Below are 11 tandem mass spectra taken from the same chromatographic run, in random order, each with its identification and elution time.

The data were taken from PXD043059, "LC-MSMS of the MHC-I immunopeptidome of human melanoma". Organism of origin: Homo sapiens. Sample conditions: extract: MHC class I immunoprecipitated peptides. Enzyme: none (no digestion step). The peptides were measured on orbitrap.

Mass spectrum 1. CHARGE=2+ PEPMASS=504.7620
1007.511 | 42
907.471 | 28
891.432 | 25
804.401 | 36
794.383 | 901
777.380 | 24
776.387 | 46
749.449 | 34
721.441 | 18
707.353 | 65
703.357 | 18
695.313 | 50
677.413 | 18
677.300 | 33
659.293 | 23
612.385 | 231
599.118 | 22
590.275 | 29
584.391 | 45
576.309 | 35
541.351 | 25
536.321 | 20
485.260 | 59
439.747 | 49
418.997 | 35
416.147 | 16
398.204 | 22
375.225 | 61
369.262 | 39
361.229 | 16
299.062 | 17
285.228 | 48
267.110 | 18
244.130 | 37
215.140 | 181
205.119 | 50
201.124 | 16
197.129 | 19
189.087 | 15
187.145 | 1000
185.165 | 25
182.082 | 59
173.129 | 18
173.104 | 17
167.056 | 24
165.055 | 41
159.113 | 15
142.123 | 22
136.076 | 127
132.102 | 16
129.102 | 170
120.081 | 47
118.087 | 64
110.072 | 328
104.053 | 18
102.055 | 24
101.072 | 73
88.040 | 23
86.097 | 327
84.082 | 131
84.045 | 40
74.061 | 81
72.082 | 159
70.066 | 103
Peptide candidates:
1. TLSMRNTSV	0.99
Assigned peaks:
1007.511 | 42 "?"
907.471 | 28 "y8"
891.432 | 25 "b8"
804.401 | 36 "b7"
794.383 | 901 "y7"
777.380 | 24 "?"
776.387 | 46 "?"
749.449 | 34 "?"
721.441 | 18 "?"
707.353 | 65 "y6"
703.357 | 18 "b6"
695.313 | 50 "?"
677.413 | 18 "?"
677.300 | 33 "?"
659.293 | 23 "?"
612.385 | 231 "?"
599.118 | 22 "?"
590.275 | 29 "?"
584.391 | 45 "?"
576.309 | 35 "y5"
541.351 | 25 "?"
536.321 | 20 "?"
485.260 | 59 "?"
439.747 | 49 "?"
418.997 | 35 "?"
416.147 | 16 "?"
398.204 | 22 "?"
375.225 | 61 "?"
369.262 | 39 "?"
361.229 | 16 "?"
299.062 | 17 "?"
285.228 | 48 "?"
267.110 | 18 "?"
244.130 | 37 "?"
215.140 | 181 "b2"
205.119 | 50 "y2"
201.124 | 16 "LS internal"
197.129 | 19 "b2-H2O"
189.087 | 15 "TS internal"
187.145 | 1000 "a2"
185.165 | 25 "?"
182.082 | 59 "?"
173.129 | 18 "LS-CO internal"
173.104 | 17 "?"
167.056 | 24 "?"
165.055 | 41 "?"
159.113 | 15 "?"
142.123 | 22 "?"
136.076 | 127 "?"
132.102 | 16 "?"
129.102 | 170 "?"
120.081 | 47 "?"
118.087 | 64 "y1"
110.072 | 328 "?"
104.053 | 18 "M immonium"
102.055 | 24 "?"
101.072 | 73 "?"
88.040 | 23 "?"
86.097 | 327 "L/I immonium"
84.082 | 131 "?"
84.045 | 40 "?"
74.061 | 81 "a1"
72.082 | 159 "V immonium"
70.066 | 103 "?"
Eluted at 45.3 min

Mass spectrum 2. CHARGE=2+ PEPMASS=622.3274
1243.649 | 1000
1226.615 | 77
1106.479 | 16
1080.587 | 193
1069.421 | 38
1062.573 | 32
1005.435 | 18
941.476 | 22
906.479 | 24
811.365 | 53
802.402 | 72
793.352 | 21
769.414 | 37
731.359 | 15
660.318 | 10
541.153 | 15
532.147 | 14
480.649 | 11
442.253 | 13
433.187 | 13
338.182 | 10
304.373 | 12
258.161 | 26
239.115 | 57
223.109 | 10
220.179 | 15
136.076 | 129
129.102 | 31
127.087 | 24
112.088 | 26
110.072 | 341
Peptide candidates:
1. VWRAAANHRY	0.99
Assigned peaks:
1243.649 | 1000 "prec"
1226.615 | 77 "?"
1106.479 | 16 "?"
1080.587 | 193 "?"
1069.421 | 38 "?"
1062.573 | 32 "b9"
1005.435 | 18 "?"
941.476 | 22 "y8-NH3"
906.479 | 24 "b8"
811.365 | 53 "?"
802.402 | 72 "y7"
793.352 | 21 "?"
769.414 | 37 "b7"
731.359 | 15 "y6"
660.318 | 10 "y5"
541.153 | 15 "?"
532.147 | 14 "?"
480.649 | 11 "?"
442.253 | 13 "b3"
433.187 | 13 "?"
338.182 | 10 "y2"
304.373 | 12 "?"
258.161 | 26 "a2"
239.115 | 57 "?"
223.109 | 10 "?"
220.179 | 15 "?"
136.076 | 129 "Y immonium"
129.102 | 31 "?"
127.087 | 24 "?"
112.088 | 26 "R-NH3 immonium"
110.072 | 341 "H immonium"
Eluted at 28.0 min

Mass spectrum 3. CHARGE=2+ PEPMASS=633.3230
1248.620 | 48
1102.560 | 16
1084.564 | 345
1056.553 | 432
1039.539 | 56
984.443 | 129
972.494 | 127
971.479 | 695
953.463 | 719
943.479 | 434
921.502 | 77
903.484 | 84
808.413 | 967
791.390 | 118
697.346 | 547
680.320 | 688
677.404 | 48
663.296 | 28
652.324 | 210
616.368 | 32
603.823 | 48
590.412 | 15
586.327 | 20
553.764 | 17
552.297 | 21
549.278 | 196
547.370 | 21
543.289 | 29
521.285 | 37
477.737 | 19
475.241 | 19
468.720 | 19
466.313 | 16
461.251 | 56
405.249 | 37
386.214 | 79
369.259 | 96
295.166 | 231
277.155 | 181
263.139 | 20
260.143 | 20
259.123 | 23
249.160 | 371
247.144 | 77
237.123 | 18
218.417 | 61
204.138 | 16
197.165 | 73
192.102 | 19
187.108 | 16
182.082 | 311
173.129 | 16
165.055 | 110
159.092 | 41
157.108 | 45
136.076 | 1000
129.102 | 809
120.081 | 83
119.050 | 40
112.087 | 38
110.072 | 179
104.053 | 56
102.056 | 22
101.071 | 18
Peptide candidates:
1. RTQYMKYLY	0.99
Assigned peaks:
1248.620 | 48 "?"
1102.560 | 16 "?"
1084.564 | 345 "b8"
1056.553 | 432 "?"
1039.539 | 56 "?"
984.443 | 129 "?"
972.494 | 127 "?"
971.479 | 695 "b7"
953.463 | 719 "b7-H2O"
943.479 | 434 "a7"
921.502 | 77 "?"
903.484 | 84 "?"
808.413 | 967 "b6"
791.390 | 118 "b6-NH3"
697.346 | 547 "?"
680.320 | 688 "b5"
677.404 | 48 "?"
663.296 | 28 "b5-NH3"
652.324 | 210 "a5"
616.368 | 32 "?"
603.823 | 48 "?"
590.412 | 15 "?"
586.327 | 20 "y4"
553.764 | 17 "?"
552.297 | 21 "?"
549.278 | 196 "b4"
547.370 | 21 "?"
543.289 | 29 "?"
521.285 | 37 "a4"
477.737 | 19 "?"
475.241 | 19 "?"
468.720 | 19 "?"
466.313 | 16 "?"
461.251 | 56 "?"
405.249 | 37 "KYL internal"
386.214 | 79 "b3"
369.259 | 96 "?"
295.166 | 231 "y2"
277.155 | 181 "y2-H2O"
263.139 | 20 "?"
260.143 | 20 "MK internal"
259.123 | 23 "?"
249.160 | 371 "?"
247.144 | 77 "?"
237.123 | 18 "?"
218.417 | 61 "?"
204.138 | 16 "?"
197.165 | 73 "?"
192.102 | 19 "?"
187.108 | 16 "?"
182.082 | 311 "y1"
173.129 | 16 "?"
165.055 | 110 "?"
159.092 | 41 "?"
157.108 | 45 "?"
136.076 | 1000 "Y immonium"
129.102 | 809 "?"
120.081 | 83 "?"
119.050 | 40 "?"
112.087 | 38 "R-NH3 immonium"
110.072 | 179 "?"
104.053 | 56 "M immonium"
102.056 | 22 "?"
101.071 | 18 "Q immonium"
Eluted at 56.8 min

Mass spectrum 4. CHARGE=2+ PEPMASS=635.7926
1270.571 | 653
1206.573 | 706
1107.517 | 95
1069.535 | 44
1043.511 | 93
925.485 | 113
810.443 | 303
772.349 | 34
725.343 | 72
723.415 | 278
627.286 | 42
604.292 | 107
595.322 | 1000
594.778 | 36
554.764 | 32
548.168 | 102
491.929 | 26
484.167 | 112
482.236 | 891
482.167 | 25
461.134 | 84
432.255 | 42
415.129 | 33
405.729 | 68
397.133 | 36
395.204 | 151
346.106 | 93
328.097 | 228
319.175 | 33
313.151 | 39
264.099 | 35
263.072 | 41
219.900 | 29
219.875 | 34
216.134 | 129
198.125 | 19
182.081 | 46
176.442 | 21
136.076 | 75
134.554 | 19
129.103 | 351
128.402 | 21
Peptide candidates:
1. [Gln->pyro-Glu]-QSM[Oxidation]DSKLSGRY	0.99
Assigned peaks:
1270.571 | 653 "prec"
1206.573 | 706 "?"
1107.517 | 95 "?"
1069.535 | 44 "?"
1043.511 | 93 "?"
925.485 | 113 "y8"
810.443 | 303 "y7"
772.349 | 34 "?"
725.343 | 72 "b7-CH4SO"
723.415 | 278 "y6"
627.286 | 42 "prec-NH3++"
604.292 | 107 "?"
595.322 | 1000 "y5"
594.778 | 36 "?"
554.764 | 32 "?"
548.168 | 102 "b5"
491.929 | 26 "?"
484.167 | 112 "b5-CH4SO"
482.236 | 891 "y4"
482.167 | 25 "?"
461.134 | 84 "b4"
432.255 | 42 "?"
415.129 | 33 "?"
405.729 | 68 "y7++"
397.133 | 36 "b4-CH4SO"
395.204 | 151 "y3"
346.106 | 93 "b3"
328.097 | 228 "b3-H2O"
319.175 | 33 "?"
313.151 | 39 "?"
264.099 | 35 "?"
263.072 | 41 "M[Oxidation]D internal"
219.900 | 29 "?"
219.875 | 34 "?"
216.134 | 129 "SK internal"
198.125 | 19 "SK-H2O internal"
182.081 | 46 "y1"
176.442 | 21 "?"
136.076 | 75 "Y immonium"
134.554 | 19 "?"
129.103 | 351 "?"
128.402 | 21 "?"
Eluted at 39.0 min

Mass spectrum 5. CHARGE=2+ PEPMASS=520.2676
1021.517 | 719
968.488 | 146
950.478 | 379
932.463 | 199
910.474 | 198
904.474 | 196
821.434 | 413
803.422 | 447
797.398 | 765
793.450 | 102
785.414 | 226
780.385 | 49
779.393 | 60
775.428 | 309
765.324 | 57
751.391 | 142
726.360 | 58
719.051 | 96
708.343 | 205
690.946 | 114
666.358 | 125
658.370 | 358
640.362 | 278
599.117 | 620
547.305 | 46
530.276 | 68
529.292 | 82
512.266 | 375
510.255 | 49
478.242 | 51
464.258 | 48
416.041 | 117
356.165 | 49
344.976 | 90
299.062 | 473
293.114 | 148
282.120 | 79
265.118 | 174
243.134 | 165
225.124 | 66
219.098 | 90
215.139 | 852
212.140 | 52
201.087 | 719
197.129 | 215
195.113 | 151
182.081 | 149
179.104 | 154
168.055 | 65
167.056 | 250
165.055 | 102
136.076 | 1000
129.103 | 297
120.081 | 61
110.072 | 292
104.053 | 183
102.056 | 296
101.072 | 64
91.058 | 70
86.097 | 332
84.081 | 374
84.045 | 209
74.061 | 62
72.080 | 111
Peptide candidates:
1. ELMRKYEA	0.99
Assigned peaks:
1021.517 | 719 "?"
968.488 | 146 "?"
950.478 | 379 "b7"
932.463 | 199 "b7-H2O"
910.474 | 198 "y7"
904.474 | 196 "?"
821.434 | 413 "b6"
803.422 | 447 "b6-H2O"
797.398 | 765 "y6"
793.450 | 102 "?"
785.414 | 226 "?"
780.385 | 49 "?"
779.393 | 60 "y6-H2O"
775.428 | 309 "?"
765.324 | 57 "?"
751.391 | 142 "?"
726.360 | 58 "?"
719.051 | 96 "?"
708.343 | 205 "?"
690.946 | 114 "?"
666.358 | 125 "y5"
658.370 | 358 "b5"
640.362 | 278 "b5-H2O"
599.117 | 620 "?"
547.305 | 46 "?"
530.276 | 68 "b4"
529.292 | 82 "?"
512.266 | 375 "b4-H2O"
510.255 | 49 "y4"
478.242 | 51 "?"
464.258 | 48 "?"
416.041 | 117 "?"
356.165 | 49 "b3-H2O"
344.976 | 90 "?"
299.062 | 473 "?"
293.114 | 148 "YE internal"
282.120 | 79 "?"
265.118 | 174 "YE-CO internal"
243.134 | 165 "b2"
225.124 | 66 "b2-H2O"
219.098 | 90 "y2"
215.139 | 852 "a2"
212.140 | 52 "?"
201.087 | 719 "y2-H2O"
197.129 | 215 "?"
195.113 | 151 "?"
182.081 | 149 "?"
179.104 | 154 "?"
168.055 | 65 "?"
167.056 | 250 "?"
165.055 | 102 "?"
136.076 | 1000 "Y immonium"
129.103 | 297 "?"
120.081 | 61 "?"
110.072 | 292 "?"
104.053 | 183 "M immonium"
102.056 | 296 "a1"
101.072 | 64 "?"
91.058 | 70 "?"
86.097 | 332 "L/I immonium"
84.081 | 374 "K-NH3 immonium"
84.045 | 209 "E-H2O immonium"
74.061 | 62 "?"
72.080 | 111 "?"
Eluted at 34.7 min

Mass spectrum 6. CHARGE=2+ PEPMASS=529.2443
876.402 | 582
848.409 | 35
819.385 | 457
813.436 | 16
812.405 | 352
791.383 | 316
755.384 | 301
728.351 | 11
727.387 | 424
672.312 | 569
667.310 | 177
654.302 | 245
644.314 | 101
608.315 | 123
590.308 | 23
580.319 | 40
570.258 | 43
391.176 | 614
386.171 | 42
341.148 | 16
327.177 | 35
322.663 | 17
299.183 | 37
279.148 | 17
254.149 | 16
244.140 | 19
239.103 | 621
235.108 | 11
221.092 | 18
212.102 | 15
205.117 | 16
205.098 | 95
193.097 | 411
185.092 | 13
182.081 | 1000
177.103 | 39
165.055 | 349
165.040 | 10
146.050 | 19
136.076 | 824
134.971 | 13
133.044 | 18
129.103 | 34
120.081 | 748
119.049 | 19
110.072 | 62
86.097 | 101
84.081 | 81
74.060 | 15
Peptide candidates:
1. RSM[Oxidation]PPSFGY	0.99
Assigned peaks:
876.402 | 582 "b8"
848.409 | 35 "a8"
819.385 | 457 "b7"
813.436 | 16 "?"
812.405 | 352 "b8-CH4SO"
791.383 | 316 "a7"
755.384 | 301 "b7-CH4SO"
728.351 | 11 "?"
727.387 | 424 "?"
672.312 | 569 "b6"
667.310 | 177 "y6"
654.302 | 245 "b6-H2O"
644.314 | 101 "?"
608.315 | 123 "b6-CH4SO"
590.308 | 23 "?"
580.319 | 40 "?"
570.258 | 43 "y5"
391.176 | 614 "b3"
386.171 | 42 "y3"
341.148 | 16 "?"
327.177 | 35 "b3-CH4SO"
322.663 | 17 "?"
299.183 | 37 "?"
279.148 | 17 "?"
254.149 | 16 "?"
244.140 | 19 "b2"
239.103 | 621 "y2"
235.108 | 11 "SF internal"
221.092 | 18 "y2-H2O"
212.102 | 15 "?"
205.117 | 16 "?"
205.098 | 95 "FG internal"
193.097 | 411 "?"
185.092 | 13 "PS internal"
182.081 | 1000 "y1"
177.103 | 39 "FG-CO internal"
165.055 | 349 "?"
165.040 | 10 "?"
146.050 | 19 "?"
136.076 | 824 "Y immonium"
134.971 | 13 "?"
133.044 | 18 "?"
129.103 | 34 "?"
120.081 | 748 "F immonium"
119.049 | 19 "?"
110.072 | 62 "?"
86.097 | 101 "?"
84.081 | 81 "?"
74.060 | 15 "?"
Eluted at 52.3 min

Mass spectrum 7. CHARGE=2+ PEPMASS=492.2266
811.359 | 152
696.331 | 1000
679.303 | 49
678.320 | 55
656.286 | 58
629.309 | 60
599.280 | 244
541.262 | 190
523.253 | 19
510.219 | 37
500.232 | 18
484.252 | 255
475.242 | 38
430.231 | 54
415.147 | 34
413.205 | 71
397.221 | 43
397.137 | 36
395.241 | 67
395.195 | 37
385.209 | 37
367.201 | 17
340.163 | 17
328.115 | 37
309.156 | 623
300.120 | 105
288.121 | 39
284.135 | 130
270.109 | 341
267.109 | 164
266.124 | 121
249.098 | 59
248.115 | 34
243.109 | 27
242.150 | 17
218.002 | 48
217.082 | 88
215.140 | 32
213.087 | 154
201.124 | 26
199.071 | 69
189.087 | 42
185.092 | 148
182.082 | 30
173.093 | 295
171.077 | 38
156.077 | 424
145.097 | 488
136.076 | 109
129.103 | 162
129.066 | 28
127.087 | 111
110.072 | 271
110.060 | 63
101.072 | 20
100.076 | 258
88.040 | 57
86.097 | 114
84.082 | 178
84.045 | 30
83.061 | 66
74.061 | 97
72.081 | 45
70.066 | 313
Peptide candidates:
1. ATDPDSLQH	0.99
Assigned peaks:
811.359 | 152 "y7"
696.331 | 1000 "y6"
679.303 | 49 "y6-NH3"
678.320 | 55 "y6-H2O"
656.286 | 58 "?"
629.309 | 60 "?"
599.280 | 244 "y5"
541.262 | 190 "PDSLQ internal"
523.253 | 19 "?"
510.219 | 37 "?"
500.232 | 18 "?"
484.252 | 255 "y4"
475.242 | 38 "?"
430.231 | 54 "?"
415.147 | 34 "DPDS internal"
413.205 | 71 "PDSL internal"
397.221 | 43 "y3"
397.137 | 36 "?"
395.241 | 67 "?"
395.195 | 37 "?"
385.209 | 37 "?"
367.201 | 17 "?"
340.163 | 17 "?"
328.115 | 37 "DPD internal"
309.156 | 623 "?"
300.120 | 105 "PDS internal"
288.121 | 39 "b3"
284.135 | 130 "y2"
270.109 | 341 "b3-H2O"
267.109 | 164 "y2-NH3"
266.124 | 121 "y2-H2O"
249.098 | 59 "?"
248.115 | 34 "?"
243.109 | 27 "?"
242.150 | 17 "LQ internal"
218.002 | 48 "?"
217.082 | 88 "TD internal"
215.140 | 32 "?"
213.087 | 154 "DP internal"
201.124 | 26 "SL internal"
199.071 | 69 "TD-H2O internal"
189.087 | 42 "TD-CO internal"
185.092 | 148 "DP-CO internal"
182.082 | 30 "?"
173.093 | 295 "b2"
171.077 | 38 "?"
156.077 | 424 "y1"
145.097 | 488 "a2"
136.076 | 109 "?"
129.103 | 162 "?"
129.066 | 28 "?"
127.087 | 111 "?"
110.072 | 271 "H immonium"
110.060 | 63 "?"
101.072 | 20 "Q immonium"
100.076 | 258 "?"
88.040 | 57 "D immonium"
86.097 | 114 "L/I immonium"
84.082 | 178 "?"
84.045 | 30 "Q-NH3 immonium"
83.061 | 66 "?"
74.061 | 97 "T immonium"
72.081 | 45 "?"
70.066 | 313 "P immonium"
Eluted at 28.3 min

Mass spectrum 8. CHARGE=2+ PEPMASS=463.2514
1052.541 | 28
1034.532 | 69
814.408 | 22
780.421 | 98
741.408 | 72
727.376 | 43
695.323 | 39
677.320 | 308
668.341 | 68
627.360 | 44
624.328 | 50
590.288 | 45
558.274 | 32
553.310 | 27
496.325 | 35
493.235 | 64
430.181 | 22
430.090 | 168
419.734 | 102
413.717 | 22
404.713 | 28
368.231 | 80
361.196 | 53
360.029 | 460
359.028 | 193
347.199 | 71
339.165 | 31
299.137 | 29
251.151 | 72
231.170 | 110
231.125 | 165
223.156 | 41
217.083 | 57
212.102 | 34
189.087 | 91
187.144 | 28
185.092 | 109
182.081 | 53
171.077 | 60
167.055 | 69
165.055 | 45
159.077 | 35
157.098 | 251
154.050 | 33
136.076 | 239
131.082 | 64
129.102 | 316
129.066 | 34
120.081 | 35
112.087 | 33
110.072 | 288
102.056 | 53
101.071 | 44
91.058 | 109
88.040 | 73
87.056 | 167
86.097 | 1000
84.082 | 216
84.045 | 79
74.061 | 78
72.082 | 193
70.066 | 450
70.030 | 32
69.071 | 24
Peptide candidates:
1. SPNMKHIV	0.99
Assigned peaks:
1052.541 | 28 "?"
1034.532 | 69 "?"
814.408 | 22 "?"
780.421 | 98 "?"
741.408 | 72 "y6"
727.376 | 43 "?"
695.323 | 39 "b6"
677.320 | 308 "b6-H2O"
668.341 | 68 "?"
627.360 | 44 "y5"
624.328 | 50 "?"
590.288 | 45 "?"
558.274 | 32 "b5"
553.310 | 27 "?"
496.325 | 35 "y4"
493.235 | 64 "?"
430.181 | 22 "b4"
430.090 | 168 "?"
419.734 | 102 "y7++"
413.717 | 22 "?"
404.713 | 28 "b7++"
368.231 | 80 "y3"
361.196 | 53 "?"
360.029 | 460 "?"
359.028 | 193 "?"
347.199 | 71 "?"
339.165 | 31 "b6-H2O++"
299.137 | 29 "b3"
251.151 | 72 "HI internal"
231.170 | 110 "y2"
231.125 | 165 "?"
223.156 | 41 "HI-CO internal"
217.083 | 57 "?"
212.102 | 34 "PN internal"
189.087 | 91 "?"
187.144 | 28 "?"
185.092 | 109 "b2"
182.081 | 53 "?"
171.077 | 60 "?"
167.055 | 69 "?"
165.055 | 45 "?"
159.077 | 35 "?"
157.098 | 251 "a2"
154.050 | 33 "?"
136.076 | 239 "?"
131.082 | 64 "?"
129.102 | 316 "?"
129.066 | 34 "?"
120.081 | 35 "?"
112.087 | 33 "?"
110.072 | 288 "H immonium"
102.056 | 53 "?"
101.071 | 44 "?"
91.058 | 109 "?"
88.040 | 73 "?"
87.056 | 167 "N immonium"
86.097 | 1000 "L/I immonium"
84.082 | 216 "K-NH3 immonium"
84.045 | 79 "?"
74.061 | 78 "?"
72.082 | 193 "V immonium"
70.066 | 450 "P immonium"
70.030 | 32 "?"
69.071 | 24 "?"
Eluted at 36.0 min

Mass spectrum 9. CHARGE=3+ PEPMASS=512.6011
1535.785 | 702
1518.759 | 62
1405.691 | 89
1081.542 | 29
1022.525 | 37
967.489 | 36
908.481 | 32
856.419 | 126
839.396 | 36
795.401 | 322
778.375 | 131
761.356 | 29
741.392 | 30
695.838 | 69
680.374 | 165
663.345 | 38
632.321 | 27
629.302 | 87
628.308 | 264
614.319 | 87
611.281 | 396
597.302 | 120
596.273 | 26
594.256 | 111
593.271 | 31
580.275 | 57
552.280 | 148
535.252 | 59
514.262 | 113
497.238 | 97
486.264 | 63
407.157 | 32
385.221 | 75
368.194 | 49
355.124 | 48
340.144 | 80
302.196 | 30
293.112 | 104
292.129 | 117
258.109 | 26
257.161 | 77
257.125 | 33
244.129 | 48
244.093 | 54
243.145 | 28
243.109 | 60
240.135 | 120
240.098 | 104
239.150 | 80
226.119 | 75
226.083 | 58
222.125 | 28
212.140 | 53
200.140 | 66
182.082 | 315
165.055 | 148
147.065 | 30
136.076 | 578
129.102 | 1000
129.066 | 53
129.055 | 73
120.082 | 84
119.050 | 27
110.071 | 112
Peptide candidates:
1. KQQENIDKKNQY	0.99
Assigned peaks:
1535.785 | 702 "prec"
1518.759 | 62 "?"
1405.691 | 89 "?"
1081.542 | 29 "?"
1022.525 | 37 "y8"
967.489 | 36 "b8-NH3"
908.481 | 32 "y7"
856.419 | 126 "b7"
839.396 | 36 "b7-NH3"
795.401 | 322 "y6"
778.375 | 131 "y6-NH3"
761.356 | 29 "?"
741.392 | 30 "b6"
695.838 | 69 "y11-NH3++"
680.374 | 165 "y5"
663.345 | 38 "y5-NH3"
632.321 | 27 "?"
629.302 | 87 "?"
628.308 | 264 "b5"
614.319 | 87 "?"
611.281 | 396 "b5-NH3"
597.302 | 120 "?"
596.273 | 26 "?"
594.256 | 111 "?"
593.271 | 31 "?"
580.275 | 57 "?"
552.280 | 148 "y4"
535.252 | 59 "y4-NH3"
514.262 | 113 "b4"
497.238 | 97 "b4-NH3"
486.264 | 63 "?"
407.157 | 32 "y3-NH3"
385.221 | 75 "b3"
368.194 | 49 "b3-NH3"
355.124 | 48 "?"
340.144 | 80 "?"
302.196 | 30 "?"
293.112 | 104 "y2-NH3"
292.129 | 117 "y2-H2O"
258.109 | 26 "QE internal"
257.161 | 77 "b2"
257.125 | 33 "QQ internal"
244.129 | 48 "DK internal"
244.093 | 54 "EN internal"
243.145 | 28 "KN internal"
243.109 | 60 "NQ internal"
240.135 | 120 "b2-NH3"
240.098 | 104 "QE-H2O internal"
239.150 | 80 "b2-H2O"
226.119 | 75 "?"
226.083 | 58 "EN-H2O internal"
222.125 | 28 "?"
212.140 | 53 "?"
200.140 | 66 "?"
182.082 | 315 "y1"
165.055 | 148 "?"
147.065 | 30 "?"
136.076 | 578 "Y immonium"
129.102 | 1000 "?"
129.066 | 53 "?"
129.055 | 73 "?"
120.082 | 84 "?"
119.050 | 27 "?"
110.071 | 112 "?"
Eluted at 18.5 min

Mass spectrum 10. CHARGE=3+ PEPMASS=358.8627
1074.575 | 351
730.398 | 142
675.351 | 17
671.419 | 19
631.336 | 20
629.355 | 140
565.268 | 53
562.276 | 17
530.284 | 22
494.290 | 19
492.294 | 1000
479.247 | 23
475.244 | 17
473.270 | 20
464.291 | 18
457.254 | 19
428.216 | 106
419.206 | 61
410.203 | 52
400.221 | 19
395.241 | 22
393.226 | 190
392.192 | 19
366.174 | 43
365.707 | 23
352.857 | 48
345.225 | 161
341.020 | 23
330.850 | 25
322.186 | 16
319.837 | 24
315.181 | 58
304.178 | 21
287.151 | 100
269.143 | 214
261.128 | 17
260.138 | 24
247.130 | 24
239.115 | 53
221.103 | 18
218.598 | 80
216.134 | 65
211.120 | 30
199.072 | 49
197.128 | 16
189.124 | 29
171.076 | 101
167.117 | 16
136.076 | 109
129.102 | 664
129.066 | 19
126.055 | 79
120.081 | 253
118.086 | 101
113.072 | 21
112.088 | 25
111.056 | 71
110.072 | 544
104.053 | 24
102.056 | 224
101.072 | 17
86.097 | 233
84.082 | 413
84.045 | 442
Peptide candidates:
1. ESKTHFRAV	0.99
Assigned peaks:
1074.575 | 351 "prec"
730.398 | 142 "y6"
675.351 | 17 "?"
671.419 | 19 "?"
631.336 | 20 "?"
629.355 | 140 "y5"
565.268 | 53 "b5-H2O"
562.276 | 17 "?"
530.284 | 22 "?"
494.290 | 19 "?"
492.294 | 1000 "y4"
479.247 | 23 "b8++"
475.244 | 17 "?"
473.270 | 20 "y8++"
464.291 | 18 "?"
457.254 | 19 "?"
428.216 | 106 "b4-H2O"
419.206 | 61 "?"
410.203 | 52 "?"
400.221 | 19 "?"
395.241 | 22 "?"
393.226 | 190 "?"
392.192 | 19 "?"
366.174 | 43 "?"
365.707 | 23 "y6++"
352.857 | 48 "prec-H2O+++"
345.225 | 161 "y3"
341.020 | 23 "?"
330.850 | 25 "?"
322.186 | 16 "?"
319.837 | 24 "?"
315.181 | 58 "y5++"
304.178 | 21 "FR internal"
287.151 | 100 "?"
269.143 | 214 "?"
261.128 | 17 "?"
260.138 | 24 "?"
247.130 | 24 "?"
239.115 | 53 "TH internal"
221.103 | 18 "TH-H2O internal"
218.598 | 80 "?"
216.134 | 65 "SK internal"
211.120 | 30 "TH-CO internal"
199.072 | 49 "b2-H2O"
197.128 | 16 "?"
189.124 | 29 "y2"
171.076 | 101 "?"
167.117 | 16 "?"
136.076 | 109 "?"
129.102 | 664 "?"
129.066 | 19 "?"
126.055 | 79 "?"
120.081 | 253 "F immonium"
118.086 | 101 "y1"
113.072 | 21 "?"
112.088 | 25 "R-NH3 immonium"
111.056 | 71 "?"
110.072 | 544 "H immonium"
104.053 | 24 "?"
102.056 | 224 "a1"
101.072 | 17 "?"
86.097 | 233 "?"
84.082 | 413 "K-NH3 immonium"
84.045 | 442 "E-H2O immonium"
Eluted at 24.1 min

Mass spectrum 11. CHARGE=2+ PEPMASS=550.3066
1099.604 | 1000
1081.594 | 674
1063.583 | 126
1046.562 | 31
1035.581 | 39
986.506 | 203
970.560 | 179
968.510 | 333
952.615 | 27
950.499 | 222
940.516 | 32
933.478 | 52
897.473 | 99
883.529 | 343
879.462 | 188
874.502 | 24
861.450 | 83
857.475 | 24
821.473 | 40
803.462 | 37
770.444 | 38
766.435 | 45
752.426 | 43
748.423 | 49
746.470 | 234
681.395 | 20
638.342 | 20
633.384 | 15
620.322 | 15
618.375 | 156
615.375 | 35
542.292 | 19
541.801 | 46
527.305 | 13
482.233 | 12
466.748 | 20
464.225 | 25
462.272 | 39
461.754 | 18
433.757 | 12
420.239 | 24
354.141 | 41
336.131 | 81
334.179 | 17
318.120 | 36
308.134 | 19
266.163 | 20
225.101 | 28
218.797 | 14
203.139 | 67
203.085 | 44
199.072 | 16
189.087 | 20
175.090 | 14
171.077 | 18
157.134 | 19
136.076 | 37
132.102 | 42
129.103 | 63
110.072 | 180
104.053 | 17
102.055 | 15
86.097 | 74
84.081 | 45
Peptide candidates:
1. ESHKRKMAI	0.99
Assigned peaks:
1099.604 | 1000 "prec"
1081.594 | 674 "?"
1063.583 | 126 "?"
1046.562 | 31 "?"
1035.581 | 39 "?"
986.506 | 203 "?"
970.560 | 179 "y8"
968.510 | 333 "b8"
952.615 | 27 "?"
950.499 | 222 "b8-H2O"
940.516 | 32 "a8"
933.478 | 52 "?"
897.473 | 99 "b7"
883.529 | 343 "y7"
879.462 | 188 "b7-H2O"
874.502 | 24 "?"
861.450 | 83 "?"
857.475 | 24 "?"
821.473 | 40 "?"
803.462 | 37 "?"
770.444 | 38 "?"
766.435 | 45 "b6"
752.426 | 43 "?"
748.423 | 49 "b6-H2O"
746.470 | 234 "y6"
681.395 | 20 "?"
638.342 | 20 "b5"
633.384 | 15 "?"
620.322 | 15 "b5-H2O"
618.375 | 156 "y5"
615.375 | 35 "?"
542.292 | 19 "?"
541.801 | 46 "?"
527.305 | 13 "?"
482.233 | 12 "b4"
466.748 | 20 "?"
464.225 | 25 "b4-H2O"
462.272 | 39 "y4"
461.754 | 18 "?"
433.757 | 12 "y7-NH3++"
420.239 | 24 "?"
354.141 | 41 "b3"
336.131 | 81 "b3-H2O"
334.179 | 17 "y3"
318.120 | 36 "?"
308.134 | 19 "?"
266.163 | 20 "HK internal"
225.101 | 28 "?"
218.797 | 14 "?"
203.139 | 67 "y2"
203.085 | 44 "MA internal"
199.072 | 16 "b2-H2O"
189.087 | 20 "a2"
175.090 | 14 "MA-CO internal"
171.077 | 18 "?"
157.134 | 19 "?"
136.076 | 37 "?"
132.102 | 42 "y1"
129.103 | 63 "?"
110.072 | 180 "H immonium"
104.053 | 17 "M immonium"
102.055 | 15 "a1"
86.097 | 74 "L/I immonium"
84.081 | 45 "K-NH3 immonium"
Eluted at 16.0 min